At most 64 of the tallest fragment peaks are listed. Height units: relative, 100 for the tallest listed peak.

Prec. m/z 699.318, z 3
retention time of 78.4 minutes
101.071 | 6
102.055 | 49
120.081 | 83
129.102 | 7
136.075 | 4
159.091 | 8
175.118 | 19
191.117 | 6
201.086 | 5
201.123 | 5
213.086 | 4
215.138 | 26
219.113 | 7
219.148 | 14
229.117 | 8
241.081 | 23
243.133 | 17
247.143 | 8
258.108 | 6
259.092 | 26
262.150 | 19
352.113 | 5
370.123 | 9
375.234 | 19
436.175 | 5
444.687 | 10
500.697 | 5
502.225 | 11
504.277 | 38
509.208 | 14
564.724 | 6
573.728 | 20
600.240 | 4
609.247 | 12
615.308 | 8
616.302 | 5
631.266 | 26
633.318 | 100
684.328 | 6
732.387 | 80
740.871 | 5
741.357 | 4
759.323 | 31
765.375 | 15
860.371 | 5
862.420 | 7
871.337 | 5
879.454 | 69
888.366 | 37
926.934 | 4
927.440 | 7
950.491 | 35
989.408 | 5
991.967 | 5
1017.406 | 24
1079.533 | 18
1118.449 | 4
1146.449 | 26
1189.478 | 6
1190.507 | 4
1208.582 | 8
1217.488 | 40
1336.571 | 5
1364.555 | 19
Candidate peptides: {"SREEEQEEEAFVEEISR": "99%"}
Intensity explained: 91%
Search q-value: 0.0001
Observed mass: 2094.932 Da
Residues the ladder does not order: S1-E4
Identified fragments: imm. Q at 101.07; imm. E at 102.06; imm. F at 120.08; y1 at 175.12; internal AF-CO at 191.12; internal EA at 201.09; internal IS at 201.12; internal EI-CO at 215.14; internal AF at 219.11; internal FV-CO at 219.15; internal VE at 229.12; internal EE-H2O at 241.08; internal EI at 243.13; internal FV at 247.14; internal EQ at 258.11; internal EE at 259.09; y2 at 262.15; y3 at 375.23; b7-NH3^2 at 436.18; b7^2 at 444.69; b8-NH3^2 at 500.70; b4 at 502.23; y4 at 504.28; b8^2 at 509.21; b9-H2O^2 at 564.72; b9^2 at 573.73; b10-H2O^2 at 600.24; b10^2 at 609.25; y5-H2O at 615.31; b5 at 631.27; y5 at 633.32; y6 at 732.39; b6 at 759.32; a7 at 860.37; y7-NH3 at 862.42; b7-NH3 at 871.34; y7 at 879.45; b7 at 888.37; y8 at 950.49; a8 at 989.41; b8 at 1017.41; y9 at 1079.53; a9 at 1118.45; b9 at 1146.45; y10 at 1208.58; b10 at 1217.49; b11 at 1364.56

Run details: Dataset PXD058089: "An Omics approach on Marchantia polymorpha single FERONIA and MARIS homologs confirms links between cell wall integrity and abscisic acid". Biological source: Marchantia polymorpha. Sample conditions: run type: fraction series; material: thallus with rhizoids; pooled conditions: Tak-1, Tak-2, Mpfer-1, Mpmri-1; extract: strong cation exchange fractionation; fraction: SCX fraction 7. The protein sample was treated with trypsin for digestion. MS/MS on Q Exactive Plus, fragmentation by HCD.